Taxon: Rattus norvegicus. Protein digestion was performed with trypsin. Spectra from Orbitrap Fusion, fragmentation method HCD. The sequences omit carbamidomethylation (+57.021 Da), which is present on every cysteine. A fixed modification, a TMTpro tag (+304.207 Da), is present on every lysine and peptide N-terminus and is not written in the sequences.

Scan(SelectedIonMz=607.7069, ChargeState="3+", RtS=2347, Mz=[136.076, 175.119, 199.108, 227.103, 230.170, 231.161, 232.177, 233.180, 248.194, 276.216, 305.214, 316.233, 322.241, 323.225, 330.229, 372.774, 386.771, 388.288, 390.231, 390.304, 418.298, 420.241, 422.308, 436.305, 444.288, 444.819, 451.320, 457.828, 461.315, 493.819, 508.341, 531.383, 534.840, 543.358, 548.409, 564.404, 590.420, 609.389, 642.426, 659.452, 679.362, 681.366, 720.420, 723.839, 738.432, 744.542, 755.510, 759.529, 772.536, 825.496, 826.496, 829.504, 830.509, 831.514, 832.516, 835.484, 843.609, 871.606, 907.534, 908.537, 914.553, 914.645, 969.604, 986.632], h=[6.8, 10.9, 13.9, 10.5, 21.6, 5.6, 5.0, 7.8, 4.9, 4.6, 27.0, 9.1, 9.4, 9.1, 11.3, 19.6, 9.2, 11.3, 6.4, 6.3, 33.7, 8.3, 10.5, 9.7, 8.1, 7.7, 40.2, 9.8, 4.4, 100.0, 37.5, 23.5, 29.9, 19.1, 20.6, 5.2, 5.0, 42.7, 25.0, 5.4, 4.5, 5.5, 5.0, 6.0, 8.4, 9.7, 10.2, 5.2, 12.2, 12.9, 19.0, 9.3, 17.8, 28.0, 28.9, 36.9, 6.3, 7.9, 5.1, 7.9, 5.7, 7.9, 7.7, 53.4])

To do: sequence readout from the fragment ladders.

Taking the precursor at m/z 607.7069 with its charge of 3+, we get a neutral mass of 1820.099 Da.

y ladder as read from the C-terminus, with water plus a proton (19.018) as the base:
y1 451.320: +432.302 = K(+304.21)
y2 508.341: +57.021 = G
y3 609.389: +101.048 = T
y4 738.432: +129.043 = E
y5 835.484: +97.052 = P
Subtract the last y ion from the whole peptide (MH+): 985.62 = a gap (residues unknown)

The b series goes from the N-terminus, and its starting value is a proton (1.007):
b1 461.315: +460.308 = R with the terminal +304.21
b3 659.452: +198.137 = perhaps V + V
b4 772.536: +113.084 = L/I
b5 871.606: +99.070 = V
b6 986.632: +115.026 = D

Reading, N- to C-terminus: R(198.137 Da)LVDPETGK (unresolved stretches are given as masses). Each L may be isoleucine.

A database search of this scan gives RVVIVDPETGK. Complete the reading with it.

- VV: calculated 198.137, observed 198.137
The peptide's calculated mass is 1820.102 Da.

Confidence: almost certain, 99%
Peak annotations: 451.320 y1, 508.341 y2, 609.389 y3, 738.432 y4, 835.484 y5, 461.315 b1, 231.161 b1 2+, 659.452 b3, 330.229 b3 2+, 772.536 b4, 386.771 b4 2+, 871.606 b5, 436.305 b5 2+, 986.632 b6, 493.819 b6 2+, 720.420 y4-H2O, 543.358 b2-NH3, 642.426 b3-NH3, 755.510 b4-NH3, 969.604 b6-NH3, 744.542 a4, 843.609 a5, 199.108 PE-CO internal, 227.103 PE internal, 305.214 whole tag